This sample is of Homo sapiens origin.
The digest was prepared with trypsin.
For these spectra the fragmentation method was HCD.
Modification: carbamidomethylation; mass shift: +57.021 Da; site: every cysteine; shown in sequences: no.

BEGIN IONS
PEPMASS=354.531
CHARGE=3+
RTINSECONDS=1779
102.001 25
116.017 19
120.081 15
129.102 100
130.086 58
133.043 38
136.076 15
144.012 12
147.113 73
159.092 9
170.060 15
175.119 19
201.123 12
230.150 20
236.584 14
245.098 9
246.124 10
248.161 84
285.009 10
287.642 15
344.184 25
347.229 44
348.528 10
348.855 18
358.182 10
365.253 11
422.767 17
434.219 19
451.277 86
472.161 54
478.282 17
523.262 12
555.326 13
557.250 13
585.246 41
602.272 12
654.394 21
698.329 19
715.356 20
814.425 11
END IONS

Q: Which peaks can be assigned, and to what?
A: y1-H2O = 129.102, y8++ = 451.277, y2 = 248.161, y1 = 147.113, y1-NH3 = 130.086, b4-NH3 = 472.161, y3 = 347.229, b5-NH3 = 585.246, a1 = 133.043, y2-H2O = 230.150, b6 = 715.356, b6-NH3 = 698.329, parent-NH3+++ = 348.855, y7++ = 422.767, b4-NH3++ = 236.584, int. VT = 201.123, b5 = 602.272, b7 = 814.425, y6++ = 365.253, b6++ = 358.182, parent-H2O+++ = 348.528, b4++ = 245.098

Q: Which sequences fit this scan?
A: CGDRLLVTK
Assignment confidence: 0.99
Next best: n/a

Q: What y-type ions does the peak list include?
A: y1, y2, y3, y6, y7 and y8.

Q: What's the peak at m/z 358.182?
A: At m/z 358.182 the ion is b6++, which denotes the first 6 residues (CGDRLL), charge 2+.